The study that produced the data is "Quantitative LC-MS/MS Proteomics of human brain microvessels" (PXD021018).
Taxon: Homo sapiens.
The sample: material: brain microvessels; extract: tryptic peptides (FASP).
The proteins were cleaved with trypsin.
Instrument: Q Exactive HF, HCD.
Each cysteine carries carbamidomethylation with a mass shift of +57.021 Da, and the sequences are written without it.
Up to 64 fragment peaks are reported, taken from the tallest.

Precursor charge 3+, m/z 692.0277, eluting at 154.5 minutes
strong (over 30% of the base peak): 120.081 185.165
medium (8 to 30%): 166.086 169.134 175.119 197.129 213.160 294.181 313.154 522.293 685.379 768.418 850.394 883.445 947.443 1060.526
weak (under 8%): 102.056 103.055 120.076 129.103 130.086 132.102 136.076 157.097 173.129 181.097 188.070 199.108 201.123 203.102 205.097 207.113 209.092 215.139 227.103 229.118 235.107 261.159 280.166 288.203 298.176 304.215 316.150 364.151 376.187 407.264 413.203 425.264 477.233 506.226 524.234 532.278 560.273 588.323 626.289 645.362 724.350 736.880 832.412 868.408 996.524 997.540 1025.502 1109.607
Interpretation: LVEPVTDFLLDM(ox)PYHIR
Match probability: 99%
Alternatives: none found
Mods: oxidation on M12
Chemical formula: C96H148N22O27S
Theoretical neutral mass: 2073.0605 Da
Error: +0.4 ppm
Precursor neutral mass: 2073.061 Da
Matched peaks: 102.056 [immonium E], 120.081 [immonium F], 136.076 [immonium Y], 169.134 [PV-CO internal], 173.129 [VT-CO internal], 175.119 [y1], 185.165 [a2], 197.129 [PV internal], 199.108 [EP-CO internal], 201.123 [VT internal], 209.092 [EP-H2O internal], 213.160 [b2], 227.103 [EP internal], 229.118 [VE internal], 261.159 [FL internal], 280.166 [PVT-H2O internal], 288.203 [y2], 298.176 [PVT internal], 316.150 [VTD internal], 364.151 [TDF internal], 376.187 [DFL internal], 413.203 [PVTD internal], 425.264 [y3], 477.233 [TDFL internal], 560.273 [PVTDF internal], 588.323 [y4], 685.379 [y5], 768.418 [y6-CH4SO], 832.412 [y6], 883.445 [y7-CH4SO], 947.443 [y7], 996.524 [y8-CH4SO], 1060.526 [y8], 1109.607 [y9-CH4SO]